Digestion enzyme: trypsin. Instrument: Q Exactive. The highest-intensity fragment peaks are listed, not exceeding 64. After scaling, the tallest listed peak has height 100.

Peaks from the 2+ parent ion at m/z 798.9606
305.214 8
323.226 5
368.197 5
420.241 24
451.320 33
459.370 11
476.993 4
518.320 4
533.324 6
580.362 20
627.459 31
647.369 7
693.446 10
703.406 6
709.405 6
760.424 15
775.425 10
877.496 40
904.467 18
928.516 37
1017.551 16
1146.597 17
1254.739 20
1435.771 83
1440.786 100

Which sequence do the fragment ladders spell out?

A neutral mass of 1595.907 Da follows from the precursor at m/z 798.9606 with charge 2+.

With water plus a proton (19.018) as the starting point, the y ladder from the C-terminus reads:
y1 451.320: +432.302 = K(+304.21)
y2 580.362: +129.042 = E
y3 693.446: +113.084 = L/I
Delta (MH+ - last y): 903.47 = a gap, not read here

b ions in order from the N-terminus, measured from a proton (1.007):
b1 420.241: +419.234 = D with the terminal +304.21
b2 533.324: +113.083 = L/I
b3 647.369: +114.045 = N
b4 775.425: +128.056 = Q
b5 904.467: +129.042 = E
b6 1017.551: +113.084 = L/I
b7 1146.597: +129.046 = E
Last b ion to MH+ minus water: 432.31 = K(+304.21)

So the match is (+304.21)-DLNQEIEK(+304.21), and its mass works out to 1595.902 Da. Telling L from I takes more than these masses.

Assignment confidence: 0.99
What each peak is:
305.21 cleaved tag
420.24 b1+
451.32 y1+
533.32 b2+
580.36 y2+
647.37 b3+
693.45 y3+
775.43 b4+
904.47 b5+
1017.55 b6+
1146.60 b7+